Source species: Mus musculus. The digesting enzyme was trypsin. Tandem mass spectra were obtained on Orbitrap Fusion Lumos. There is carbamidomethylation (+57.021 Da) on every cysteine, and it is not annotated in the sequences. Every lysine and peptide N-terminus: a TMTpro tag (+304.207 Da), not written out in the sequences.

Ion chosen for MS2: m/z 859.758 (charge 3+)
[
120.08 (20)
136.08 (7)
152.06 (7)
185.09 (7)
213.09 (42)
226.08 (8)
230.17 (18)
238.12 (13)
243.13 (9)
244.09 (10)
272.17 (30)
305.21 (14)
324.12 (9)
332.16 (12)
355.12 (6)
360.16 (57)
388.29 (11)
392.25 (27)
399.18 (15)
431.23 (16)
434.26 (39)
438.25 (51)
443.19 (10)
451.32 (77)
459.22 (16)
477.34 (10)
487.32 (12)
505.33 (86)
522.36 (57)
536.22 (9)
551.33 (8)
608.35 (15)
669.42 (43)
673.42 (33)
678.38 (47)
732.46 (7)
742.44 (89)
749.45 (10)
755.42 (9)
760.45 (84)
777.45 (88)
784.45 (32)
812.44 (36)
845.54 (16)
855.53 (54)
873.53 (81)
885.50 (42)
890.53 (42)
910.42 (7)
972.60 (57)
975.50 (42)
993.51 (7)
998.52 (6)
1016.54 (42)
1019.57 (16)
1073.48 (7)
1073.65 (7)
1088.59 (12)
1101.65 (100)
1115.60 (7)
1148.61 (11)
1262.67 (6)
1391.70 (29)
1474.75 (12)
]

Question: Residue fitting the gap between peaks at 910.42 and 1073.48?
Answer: Delta = 163.06; match: tyrosine (Y) (residue mass 163.06).

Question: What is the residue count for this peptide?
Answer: The peptide has 19 residues.

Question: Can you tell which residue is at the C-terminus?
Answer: R (arginine).

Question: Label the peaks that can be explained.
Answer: 272.17 (y2 +PR) | 536.22 (y4 +PS[+79.9663]) | 910.42 (y8) | 1073.48 (y9 +Y) | 434.26 (b1 +E) | 678.38 (b3 +PF) | 777.45 (b4 +V) | 890.53 (b5 +L) | 1019.57 (b6 +E) | 1148.61 (b7 +E) | 1391.70 (b9 +NE) | 438.25 (y4-H3PO4) | 551.33 (y5-H3PO4) | 608.35 (y6-H3PO4) | 755.42 (y7-H3PO4) | 812.44 (y8-H3PO4) | 975.50 (y9-H3PO4) | 1088.59 (y10-H3PO4) | 749.45 (a4) | 120.08 (immonium F) | 136.08 (immonium Y) | 305.21 (whole tag)

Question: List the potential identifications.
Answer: EPFVLEENEIYGFGLPS[+79.9663]PR
Estimated probability: 0.99
Probably mixed in: SLPASLVEPDFVMTDFAK, charge 3, m/z 859.14; its peaks: 451.32 (y1) | 505.33 (b2) | 522.36 (y2) | 669.42 (y3) | 673.42 (b4) | 760.45 (b5) | 784.45 (y4) | 873.53 (b6) | 885.50 (y5) | 972.60 (b7) | 1016.54 (y6) | 1101.65 (b8) | 1115.60 (y7) | 1262.67 (y8) | 1474.75 (y10)